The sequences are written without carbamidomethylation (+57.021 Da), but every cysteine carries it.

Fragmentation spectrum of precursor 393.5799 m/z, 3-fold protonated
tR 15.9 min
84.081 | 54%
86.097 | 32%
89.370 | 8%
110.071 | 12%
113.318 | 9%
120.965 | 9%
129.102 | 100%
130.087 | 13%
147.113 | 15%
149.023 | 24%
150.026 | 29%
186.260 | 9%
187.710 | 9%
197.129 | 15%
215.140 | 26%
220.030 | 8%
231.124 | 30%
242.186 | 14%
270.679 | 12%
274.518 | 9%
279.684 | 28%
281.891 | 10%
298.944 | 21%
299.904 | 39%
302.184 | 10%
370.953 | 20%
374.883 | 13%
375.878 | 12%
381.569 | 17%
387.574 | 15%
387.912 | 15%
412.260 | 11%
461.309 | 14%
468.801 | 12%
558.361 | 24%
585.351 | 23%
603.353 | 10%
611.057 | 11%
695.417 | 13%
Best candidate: EILKHPSVKK
P(correct): 99%
Other contenders: none found
Chemical formula: C54H95N15O14 | Theoretical neutral mass: 1177.7183 Da | Mass error: -0.4 ppm | Explained intensity: 55% | Cleavages seen: 6 of 9 | Neutral mass: 1177.718 Da | Residues whose order the peaks leave open: E1-I2, S7-K9
Annotation:
129.102 y1-18
84.081 imm. K-17
86.097 imm. L/I
279.684 y5(2+)
215.140 a2
558.361 y5
387.912 parent-18(3+) 13C
387.574 parent-18(3+)
147.113 y1
461.309 y4
695.417 y6
130.087 y1-17
270.679 y5-18(2+)
468.801 y8(2+)
110.071 imm. H
412.260 y7(2+)
603.353 b5-18
302.184 b5-18(2+)

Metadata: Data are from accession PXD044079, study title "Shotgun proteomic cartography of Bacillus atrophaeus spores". The biological material was derived from Bacillus atrophaeus ATCC 9372. Sample details: strain: ATCC 9372; material: spores; extract: SDS-PAGE single band, trypsin digest. The protein sample was treated with trypsin for digestion. These spectra were measured on Q Exactive HF.